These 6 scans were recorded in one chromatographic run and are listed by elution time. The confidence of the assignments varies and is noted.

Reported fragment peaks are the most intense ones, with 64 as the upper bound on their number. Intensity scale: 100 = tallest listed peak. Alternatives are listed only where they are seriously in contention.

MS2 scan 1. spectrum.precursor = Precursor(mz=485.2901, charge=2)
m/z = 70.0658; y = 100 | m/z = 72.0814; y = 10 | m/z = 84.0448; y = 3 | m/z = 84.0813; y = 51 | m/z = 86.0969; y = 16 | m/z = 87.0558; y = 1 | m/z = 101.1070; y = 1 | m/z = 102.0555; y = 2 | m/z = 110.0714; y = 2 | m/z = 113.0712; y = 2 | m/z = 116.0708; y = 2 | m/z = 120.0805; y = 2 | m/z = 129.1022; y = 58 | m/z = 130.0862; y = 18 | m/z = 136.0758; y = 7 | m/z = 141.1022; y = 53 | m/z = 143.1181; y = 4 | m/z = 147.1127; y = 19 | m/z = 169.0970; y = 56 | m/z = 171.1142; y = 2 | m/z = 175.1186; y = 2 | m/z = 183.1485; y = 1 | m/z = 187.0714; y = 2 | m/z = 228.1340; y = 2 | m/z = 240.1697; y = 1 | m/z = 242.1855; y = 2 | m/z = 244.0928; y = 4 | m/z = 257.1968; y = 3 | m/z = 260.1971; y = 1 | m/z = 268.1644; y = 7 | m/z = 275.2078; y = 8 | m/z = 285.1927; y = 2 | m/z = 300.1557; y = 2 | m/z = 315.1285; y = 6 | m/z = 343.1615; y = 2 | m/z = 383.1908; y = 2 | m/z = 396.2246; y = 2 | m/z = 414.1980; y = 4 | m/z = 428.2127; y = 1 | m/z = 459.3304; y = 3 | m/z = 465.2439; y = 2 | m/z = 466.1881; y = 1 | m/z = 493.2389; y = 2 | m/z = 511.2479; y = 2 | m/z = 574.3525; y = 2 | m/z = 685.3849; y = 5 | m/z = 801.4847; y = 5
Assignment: LGENPIKAK 35%
Fragment annotation: 70.0658 (imm(P)), 84.0448 (imm(E-H2O)), 84.0813 (imm(K-NH3)), 86.0969 (imm(L/I)), 87.0558 (imm(N)), 101.1070 (imm(K)), 102.0555 (imm(E)), 129.1022 (y1-H2O), 130.0862 (y1-NH3), 143.1181 (a2), 147.1127 (y1), 171.1142 (b2), 300.1557 (b3), 414.1980 (b4), 459.3304 (y4), 493.2389 (b5-H2O), 511.2479 (b5)

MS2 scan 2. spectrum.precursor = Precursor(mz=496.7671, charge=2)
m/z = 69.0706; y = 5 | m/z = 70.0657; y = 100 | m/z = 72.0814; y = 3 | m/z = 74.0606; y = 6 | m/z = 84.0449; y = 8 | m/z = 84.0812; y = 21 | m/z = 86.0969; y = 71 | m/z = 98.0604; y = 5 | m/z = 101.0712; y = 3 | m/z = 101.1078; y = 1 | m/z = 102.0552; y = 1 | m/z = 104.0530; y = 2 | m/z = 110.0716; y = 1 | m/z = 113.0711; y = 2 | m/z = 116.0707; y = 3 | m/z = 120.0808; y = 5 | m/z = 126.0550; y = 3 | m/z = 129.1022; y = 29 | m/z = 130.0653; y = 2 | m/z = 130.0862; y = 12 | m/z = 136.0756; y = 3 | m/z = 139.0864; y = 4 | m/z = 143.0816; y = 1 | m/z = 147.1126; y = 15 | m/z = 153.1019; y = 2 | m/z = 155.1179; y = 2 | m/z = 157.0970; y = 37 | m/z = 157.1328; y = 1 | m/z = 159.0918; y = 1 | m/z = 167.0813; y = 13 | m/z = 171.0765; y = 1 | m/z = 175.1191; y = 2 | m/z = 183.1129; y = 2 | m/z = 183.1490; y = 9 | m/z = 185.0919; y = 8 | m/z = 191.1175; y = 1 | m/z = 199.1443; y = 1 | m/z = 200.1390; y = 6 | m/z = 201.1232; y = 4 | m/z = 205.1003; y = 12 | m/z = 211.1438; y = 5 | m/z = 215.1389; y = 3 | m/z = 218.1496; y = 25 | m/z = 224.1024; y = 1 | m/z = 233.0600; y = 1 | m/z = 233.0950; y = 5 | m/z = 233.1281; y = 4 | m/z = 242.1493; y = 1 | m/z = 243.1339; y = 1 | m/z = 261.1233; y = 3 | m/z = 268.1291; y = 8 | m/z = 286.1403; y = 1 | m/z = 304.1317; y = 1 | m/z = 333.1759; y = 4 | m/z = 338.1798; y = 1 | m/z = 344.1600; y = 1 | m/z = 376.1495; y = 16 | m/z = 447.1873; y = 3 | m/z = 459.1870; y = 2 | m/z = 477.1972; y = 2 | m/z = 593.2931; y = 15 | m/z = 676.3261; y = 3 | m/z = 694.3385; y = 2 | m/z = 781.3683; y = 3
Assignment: TMALGMIQK 85%
Calculated monoisotopic mass: 991.5195 Da | Protein match: Transposase (BG04_5986, A0A0B6AGH5) | Protein's organism: Priestia megaterium | Order not fixed by the main ion series: T1-M2, L4-Q8
Fragment annotation: 74.0606 (a1), 84.0449 (imm(Q-NH3)), 84.0812 (imm(K-NH3)), 86.0969 (imm(L/I)), 101.0712 (imm(Q)), 101.1078 (imm(K)), 104.0530 (imm(M)), 129.1022 (y1-H2O), 130.0862 (y1-NH3), 147.1126 (y1), 205.1003 (a2), 233.0950 (b2), 242.1493 (int ALG), 304.1317 (b3)

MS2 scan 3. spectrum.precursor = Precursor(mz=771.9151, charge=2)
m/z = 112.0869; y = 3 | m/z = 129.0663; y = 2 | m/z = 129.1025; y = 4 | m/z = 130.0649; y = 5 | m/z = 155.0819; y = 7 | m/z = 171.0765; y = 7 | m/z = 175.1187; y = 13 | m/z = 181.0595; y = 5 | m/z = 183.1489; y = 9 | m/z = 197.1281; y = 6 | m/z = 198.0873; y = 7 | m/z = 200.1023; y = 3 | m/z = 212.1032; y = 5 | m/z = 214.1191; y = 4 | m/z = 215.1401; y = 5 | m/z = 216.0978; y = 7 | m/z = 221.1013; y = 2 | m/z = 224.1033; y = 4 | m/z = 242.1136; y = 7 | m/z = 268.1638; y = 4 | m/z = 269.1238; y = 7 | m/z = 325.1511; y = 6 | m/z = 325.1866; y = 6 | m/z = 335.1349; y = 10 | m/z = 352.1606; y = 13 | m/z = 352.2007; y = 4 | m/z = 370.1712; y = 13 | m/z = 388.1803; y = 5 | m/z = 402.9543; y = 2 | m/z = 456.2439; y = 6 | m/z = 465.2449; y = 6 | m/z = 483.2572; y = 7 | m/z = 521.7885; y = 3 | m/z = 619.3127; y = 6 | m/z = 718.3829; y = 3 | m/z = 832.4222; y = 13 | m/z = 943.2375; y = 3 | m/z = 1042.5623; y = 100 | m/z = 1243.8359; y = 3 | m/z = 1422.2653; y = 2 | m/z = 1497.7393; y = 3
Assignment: TSAGALPLNVNTQTR 90%
Calculated monoisotopic mass: 1541.8162 Da | Protein match: L-cystine uptake protein TcyP (tcyP, A0A0B6AAW0) | Protein's organism: Priestia megaterium | Order not fixed by the main ion series: T1-A5, P7-L8, N11-T14
Fragment annotation: 112.0869 (imm(R-NH3)), 129.0663 (int AG), 171.0765 (b2-H2O), 175.1187 (y1), 198.0873 (int NT-H2O), 200.1023 (int AGA), 214.1191 (int NV), 216.0978 (int NT), 242.1136 (b3-H2O), 325.1866 (int PLN), 370.1712 (b5-H2O), 388.1803 (b5), 483.2572 (b6-H2O), 521.7885 (y9 2+), 619.3127 (y5), 718.3829 (y6), 832.4222 (y7), 1042.5623 (y9)

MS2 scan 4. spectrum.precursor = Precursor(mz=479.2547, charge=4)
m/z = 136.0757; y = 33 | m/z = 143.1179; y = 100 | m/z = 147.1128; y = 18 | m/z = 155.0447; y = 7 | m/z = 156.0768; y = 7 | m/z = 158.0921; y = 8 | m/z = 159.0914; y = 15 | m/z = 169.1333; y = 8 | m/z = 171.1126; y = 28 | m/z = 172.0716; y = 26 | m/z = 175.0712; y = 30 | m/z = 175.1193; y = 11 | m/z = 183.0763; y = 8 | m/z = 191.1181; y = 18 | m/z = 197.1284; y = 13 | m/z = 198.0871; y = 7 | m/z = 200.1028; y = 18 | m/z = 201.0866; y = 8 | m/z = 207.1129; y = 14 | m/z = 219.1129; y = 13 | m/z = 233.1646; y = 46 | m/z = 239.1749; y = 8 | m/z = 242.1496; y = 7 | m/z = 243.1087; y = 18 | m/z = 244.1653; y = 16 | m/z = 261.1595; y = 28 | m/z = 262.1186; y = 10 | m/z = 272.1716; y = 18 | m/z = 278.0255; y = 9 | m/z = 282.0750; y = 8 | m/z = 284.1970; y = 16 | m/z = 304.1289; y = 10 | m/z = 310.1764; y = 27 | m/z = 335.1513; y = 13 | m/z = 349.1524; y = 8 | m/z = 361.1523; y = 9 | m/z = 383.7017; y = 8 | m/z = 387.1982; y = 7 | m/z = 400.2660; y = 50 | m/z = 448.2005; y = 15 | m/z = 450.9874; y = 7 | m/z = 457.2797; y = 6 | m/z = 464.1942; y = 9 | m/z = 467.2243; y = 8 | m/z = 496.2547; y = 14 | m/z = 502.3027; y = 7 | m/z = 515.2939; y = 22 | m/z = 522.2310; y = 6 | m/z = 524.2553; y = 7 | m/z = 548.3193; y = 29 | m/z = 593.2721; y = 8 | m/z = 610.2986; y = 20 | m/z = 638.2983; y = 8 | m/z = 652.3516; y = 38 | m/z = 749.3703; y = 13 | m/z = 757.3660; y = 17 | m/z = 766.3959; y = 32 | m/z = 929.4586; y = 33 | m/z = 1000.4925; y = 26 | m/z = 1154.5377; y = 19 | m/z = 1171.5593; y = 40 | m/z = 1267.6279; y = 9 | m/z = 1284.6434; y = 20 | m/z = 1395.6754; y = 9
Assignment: GLLFAQLGNAYNHDRPK 99%
Calculated monoisotopic mass: 1912.9908 Da | Protein match: UDP-N-acetylmuramoyl-L-alanyl-D-glutamate--2,6-diaminopimelate ligase (murE, A0A0B6AKG6) | Protein's organism: Priestia megaterium | Order not fixed by the main ion series: G1-L2, F4-A5, G8-N9
Fragment annotation: 136.0757 (imm(Y)), 143.1179 (a2), 147.1128 (y1), 171.1126 (b2), 172.0716 (int GN), 191.1181 (int FA-CO), 200.1028 (int AQ), 219.1129 (int FA), 233.1646 (int LF-CO), 242.1496 (int QL), 243.1087 (int GNA), 244.1653 (y2), 261.1595 (int LF), 284.1970 (b3), 349.1524 (int NAY), 383.7017 (y6 2+), 400.2660 (y3), 502.3027 (b5), 515.2939 (y4), 652.3516 (y5), 749.3703 (y6-NH3), 766.3959 (y6), 929.4586 (y7), 1000.4925 (y8), 1154.5377 (y10-NH3), 1171.5593 (y10), 1267.6279 (y11-NH3), 1284.6434 (y11), 1395.6754 (y12-NH3)

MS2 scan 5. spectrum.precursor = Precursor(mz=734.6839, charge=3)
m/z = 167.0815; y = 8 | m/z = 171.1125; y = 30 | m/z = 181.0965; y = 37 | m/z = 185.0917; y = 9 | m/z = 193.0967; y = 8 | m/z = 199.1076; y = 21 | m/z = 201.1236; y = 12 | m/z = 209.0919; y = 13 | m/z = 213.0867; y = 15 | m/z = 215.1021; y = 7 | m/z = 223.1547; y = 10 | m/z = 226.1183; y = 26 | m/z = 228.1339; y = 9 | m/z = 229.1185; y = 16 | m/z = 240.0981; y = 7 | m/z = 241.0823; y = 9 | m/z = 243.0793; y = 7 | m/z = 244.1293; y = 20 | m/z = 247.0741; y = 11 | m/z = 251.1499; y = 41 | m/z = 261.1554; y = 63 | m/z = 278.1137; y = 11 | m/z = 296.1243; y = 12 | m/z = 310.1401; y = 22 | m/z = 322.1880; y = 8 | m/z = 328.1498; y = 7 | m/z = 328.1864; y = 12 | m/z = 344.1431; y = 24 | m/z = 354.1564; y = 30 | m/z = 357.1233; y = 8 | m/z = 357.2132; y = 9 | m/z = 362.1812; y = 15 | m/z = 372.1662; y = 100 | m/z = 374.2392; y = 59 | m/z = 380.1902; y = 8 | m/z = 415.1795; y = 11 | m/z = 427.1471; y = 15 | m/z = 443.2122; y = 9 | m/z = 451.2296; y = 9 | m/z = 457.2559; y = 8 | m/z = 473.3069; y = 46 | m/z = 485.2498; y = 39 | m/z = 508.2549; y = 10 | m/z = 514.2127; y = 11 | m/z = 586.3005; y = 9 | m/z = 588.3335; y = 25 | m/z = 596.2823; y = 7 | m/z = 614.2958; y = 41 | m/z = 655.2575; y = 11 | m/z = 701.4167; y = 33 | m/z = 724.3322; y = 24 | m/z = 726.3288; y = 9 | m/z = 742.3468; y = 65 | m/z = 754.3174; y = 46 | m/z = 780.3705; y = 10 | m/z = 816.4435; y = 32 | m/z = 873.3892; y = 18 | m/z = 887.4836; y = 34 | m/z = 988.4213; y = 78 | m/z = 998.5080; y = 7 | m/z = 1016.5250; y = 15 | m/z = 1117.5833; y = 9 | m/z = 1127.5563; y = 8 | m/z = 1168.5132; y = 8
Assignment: YAHLEQMDPTEADLDVLNK 99%
Calculated monoisotopic mass: 2201.0310 Da | Protein match: HEAT repeat family protein (BG04_4288, A0A0B6AZD9) | Protein's organism: Priestia megaterium | Order not fixed by the main ion series: Y1-H3, N18-K19
Fragment annotation: 171.1125 (int PT-CO), 181.0965 (int PT-H2O), 185.0917 (int DP-CO), 199.1076 (int PT), 201.1236 (int DL-CO), 213.0867 (int DP), 215.1021 (int DV), 223.1547 (int HL-CO), 228.1339 (int LN), 229.1185 (int DL), 244.1293 (y2-NH3), 247.0741 (int MD), 251.1499 (int HL), 261.1554 (y2), 310.1401 (int PTE-H2O), 322.1880 (int AHL), 328.1498 (int PTE), 328.1864 (int LDV), 344.1431 (int DLD), 354.1564 (b3-H2O), 357.2132 (y3-NH3), 362.1812 (int HLE-H2O), 372.1662 (b3), 374.2392 (y3), 380.1902 (int HLE), 415.1795 (int ADLD), 443.2122 (int DLDV), 451.2296 (int AHLE), 457.2559 (a4), 473.3069 (y4), 485.2498 (b4), 514.2127 (int PTEAD), 586.3005 (a5), 588.3335 (y5), 596.2823 (b5-H2O), 614.2958 (b5), 701.4167 (y6), 724.3322 (b6-H2O), 742.3468 (b6), 816.4435 (y7), 873.3892 (b7), 887.4836 (y8), 988.4213 (b8), 998.5080 (y9-H2O), 1016.5250 (y9), 1117.5833 (y10), 1168.5132 (b10-H2O)

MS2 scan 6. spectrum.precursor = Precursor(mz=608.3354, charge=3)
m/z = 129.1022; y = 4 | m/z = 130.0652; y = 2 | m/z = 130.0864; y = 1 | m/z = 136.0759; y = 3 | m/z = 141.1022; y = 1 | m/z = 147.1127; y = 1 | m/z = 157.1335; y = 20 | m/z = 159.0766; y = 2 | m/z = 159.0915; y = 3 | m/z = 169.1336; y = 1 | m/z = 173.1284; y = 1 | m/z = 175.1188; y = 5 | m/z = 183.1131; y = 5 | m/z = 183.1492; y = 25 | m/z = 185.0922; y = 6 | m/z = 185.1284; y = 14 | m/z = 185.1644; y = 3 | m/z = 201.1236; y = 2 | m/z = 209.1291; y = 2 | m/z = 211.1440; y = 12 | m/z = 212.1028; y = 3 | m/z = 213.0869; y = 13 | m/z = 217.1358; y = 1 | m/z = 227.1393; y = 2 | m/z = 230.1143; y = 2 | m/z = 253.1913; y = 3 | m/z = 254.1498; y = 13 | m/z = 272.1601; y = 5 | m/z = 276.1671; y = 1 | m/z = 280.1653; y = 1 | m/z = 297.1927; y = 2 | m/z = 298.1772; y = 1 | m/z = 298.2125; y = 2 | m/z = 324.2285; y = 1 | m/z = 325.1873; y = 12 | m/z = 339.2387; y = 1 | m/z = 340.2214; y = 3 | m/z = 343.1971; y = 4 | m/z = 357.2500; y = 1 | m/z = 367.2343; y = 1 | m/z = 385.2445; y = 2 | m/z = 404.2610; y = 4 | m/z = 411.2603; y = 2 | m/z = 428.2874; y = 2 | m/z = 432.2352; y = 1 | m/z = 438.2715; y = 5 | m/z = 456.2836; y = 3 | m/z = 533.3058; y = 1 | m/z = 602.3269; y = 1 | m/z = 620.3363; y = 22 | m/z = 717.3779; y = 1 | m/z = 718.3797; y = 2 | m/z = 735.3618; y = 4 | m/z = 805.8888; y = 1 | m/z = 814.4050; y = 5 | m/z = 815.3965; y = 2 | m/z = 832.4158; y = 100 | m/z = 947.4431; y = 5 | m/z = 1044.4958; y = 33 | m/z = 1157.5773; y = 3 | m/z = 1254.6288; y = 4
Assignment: ALLSAIPLPDPDSEKTR 99%
Calculated monoisotopic mass: 1821.9836 Da | Protein match: Uncharacterized protein (BG04_3000, A0A0B6AJJ2) | Protein's organism: Priestia megaterium | Order not fixed by the main ion series: A1-L2
Fragment annotation: 157.1335 (a2), 159.0766 (int SA), 173.1284 (int LS-CO), 175.1188 (y1), 183.1131 (int LS-H2O), 183.1492 (int IP-CO), 185.0922 (int PD-CO), 185.1284 (b2), 201.1236 (int LS), 211.1440 (int IP), 213.0869 (int PD), 254.1498 (int LSA-H2O), 272.1601 (int LSA), 276.1671 (y2), 298.2125 (b3), 324.2285 (int IPL), 357.2500 (a4), 367.2343 (b4-H2O), 385.2445 (b4), 404.2610 (y3), 428.2874 (a5), 438.2715 (b5-H2O), 456.2836 (b5), 533.3058 (y4), 602.3269 (precursor-H2O 3+), 620.3363 (y5), 735.3618 (y6), 814.4050 (y7-H2O), 815.3965 (y7-NH3), 832.4158 (y7), 947.4431 (y8), 1044.4958 (y9), 1157.5773 (y10), 1254.6288 (y11)

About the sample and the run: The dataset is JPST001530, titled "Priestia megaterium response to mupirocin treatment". organism=Priestia megaterium NBRC 15308 = ATCC 14581. The study examines the expression of two isoleucyl-tRNA synthetase genes (ileS1, constitutive; ileS2, stress-induced and conferring mupirocin resistance) in Priestia megaterium. Cells were grown under control conditions and with mupirocin, and their proteomes were analysed. Proteomic analysis of Priestia megaterium cells on a Q Exactive mass spectrometer. Experimental condition: strain: NBRC 15308 (ATCC 14581). Proteolysis: trypsin. Acquisition was done on Q Exactive.